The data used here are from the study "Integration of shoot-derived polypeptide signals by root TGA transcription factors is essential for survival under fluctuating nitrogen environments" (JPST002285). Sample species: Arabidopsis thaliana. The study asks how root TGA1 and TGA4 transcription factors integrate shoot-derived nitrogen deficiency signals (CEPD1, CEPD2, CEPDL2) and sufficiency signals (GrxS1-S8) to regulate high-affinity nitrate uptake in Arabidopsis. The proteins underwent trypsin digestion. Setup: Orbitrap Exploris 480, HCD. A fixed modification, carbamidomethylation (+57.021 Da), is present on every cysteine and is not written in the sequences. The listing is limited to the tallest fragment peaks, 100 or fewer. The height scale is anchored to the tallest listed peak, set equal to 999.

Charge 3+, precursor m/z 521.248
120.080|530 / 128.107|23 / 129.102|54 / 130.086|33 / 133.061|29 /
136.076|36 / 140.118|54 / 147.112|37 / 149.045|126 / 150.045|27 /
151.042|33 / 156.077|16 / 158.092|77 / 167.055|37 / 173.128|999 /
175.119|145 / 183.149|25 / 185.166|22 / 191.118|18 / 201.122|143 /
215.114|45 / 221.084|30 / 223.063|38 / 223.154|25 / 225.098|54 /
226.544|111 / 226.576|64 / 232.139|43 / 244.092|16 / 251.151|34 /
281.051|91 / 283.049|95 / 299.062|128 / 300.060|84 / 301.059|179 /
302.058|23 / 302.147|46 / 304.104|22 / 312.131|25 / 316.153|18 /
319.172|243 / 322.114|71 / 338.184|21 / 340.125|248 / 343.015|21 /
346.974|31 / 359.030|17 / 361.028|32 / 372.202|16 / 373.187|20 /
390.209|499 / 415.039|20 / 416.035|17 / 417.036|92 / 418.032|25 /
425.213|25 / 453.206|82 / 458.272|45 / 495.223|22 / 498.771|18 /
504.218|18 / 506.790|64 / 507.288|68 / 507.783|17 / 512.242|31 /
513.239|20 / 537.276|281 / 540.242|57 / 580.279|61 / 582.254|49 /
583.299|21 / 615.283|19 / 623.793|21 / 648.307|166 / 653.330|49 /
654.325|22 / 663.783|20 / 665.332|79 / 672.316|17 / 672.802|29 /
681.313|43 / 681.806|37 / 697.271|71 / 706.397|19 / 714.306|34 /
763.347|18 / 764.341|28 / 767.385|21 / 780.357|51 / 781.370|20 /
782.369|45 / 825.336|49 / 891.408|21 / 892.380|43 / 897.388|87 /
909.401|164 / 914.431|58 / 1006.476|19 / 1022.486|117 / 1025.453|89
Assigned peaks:
175.119	y1 +R
232.139	y2 +G
319.172	y3 +S
390.209	y4 +A
537.276	y5 +F
665.332	y6 +Q
780.357	y7 +D
909.401	y8 +E
1022.486	y9 +I
580.279	y10^2 +H
623.793	y11^2 +S
681.313	y12^2 +D
201.122	b2 +SL
316.153	b3 +D
540.242	b5 +SH
653.330	b6 +I
782.369	b7 +E
897.388	b8 +D
1025.453	b9 +Q
513.239	b9^2
158.092	y1-NH3
215.114	y2-NH3
302.147	y3-NH3
372.202	y4-H2O
373.187	y4-NH3
648.307	y6-NH3
763.347	y7-NH3
891.408	y8-H2O
892.380	y8-NH3
615.283	y11-NH3^2
672.802	y12-NH3^2
504.218	b9-H2O^2
173.128	a2
512.242	a5
223.154	internal HI-CO
225.098	internal SH
244.092	internal DQ
251.151	internal HI
322.114	internal DSH-H2O
338.184	internal SHI
340.125	internal DSH
453.206	internal LDSH
120.080	immonium F
Call: SLDSHIEDQFASGR (prob. 99%)
PTMs: none | Molecular formula: C65H100N20O25 | Share of listed intensity explained: 66% | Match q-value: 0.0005 | Precursor neutral mass: 1560.722 Da | Order not fixed by the main ion series: S1-L2